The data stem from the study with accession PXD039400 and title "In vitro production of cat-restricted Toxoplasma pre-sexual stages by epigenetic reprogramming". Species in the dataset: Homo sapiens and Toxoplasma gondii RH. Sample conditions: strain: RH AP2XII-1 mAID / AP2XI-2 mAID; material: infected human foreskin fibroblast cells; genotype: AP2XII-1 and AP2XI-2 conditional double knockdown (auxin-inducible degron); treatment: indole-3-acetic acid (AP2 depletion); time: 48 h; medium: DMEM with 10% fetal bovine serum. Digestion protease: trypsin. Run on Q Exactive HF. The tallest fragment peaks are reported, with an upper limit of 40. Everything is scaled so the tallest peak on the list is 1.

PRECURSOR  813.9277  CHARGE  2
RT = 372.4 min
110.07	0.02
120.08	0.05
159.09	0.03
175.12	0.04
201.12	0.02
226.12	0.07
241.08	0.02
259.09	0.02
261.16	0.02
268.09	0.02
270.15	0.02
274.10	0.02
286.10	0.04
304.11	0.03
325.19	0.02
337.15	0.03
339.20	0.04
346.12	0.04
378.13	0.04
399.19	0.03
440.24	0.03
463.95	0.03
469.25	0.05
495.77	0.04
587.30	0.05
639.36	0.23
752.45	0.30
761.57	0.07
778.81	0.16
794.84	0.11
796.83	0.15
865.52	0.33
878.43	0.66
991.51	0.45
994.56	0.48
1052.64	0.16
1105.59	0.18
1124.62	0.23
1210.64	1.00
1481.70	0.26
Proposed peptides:
  ESSLSEELLGLFFR: 99%
Molecular formula: C74H115N17O24
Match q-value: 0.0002
Interpreted peaks:
m/z 120.08: F immonium
m/z 175.12: y1
m/z 201.12: internal-SL
m/z 241.08: internal-EE-H2O
m/z 259.09: internal-EE
m/z 261.16: internal-LF
m/z 286.10: b3-H2O
m/z 304.11: b3
m/z 346.12: internal-SEE
m/z 399.19: b4-H2O
m/z 469.25: y3
m/z 639.36: y5
m/z 752.45: y6
m/z 865.52: y7
m/z 994.56: y8
m/z 1105.59: y9-H2O
m/z 1210.64: y10
Apparently also in the isolation window: SGEEPQIFAFDDLLGSFFHQR [z=3] - b3 274.10, y3 440.24, y4 587.30, y7 878.43, y8 991.51, y12 1481.70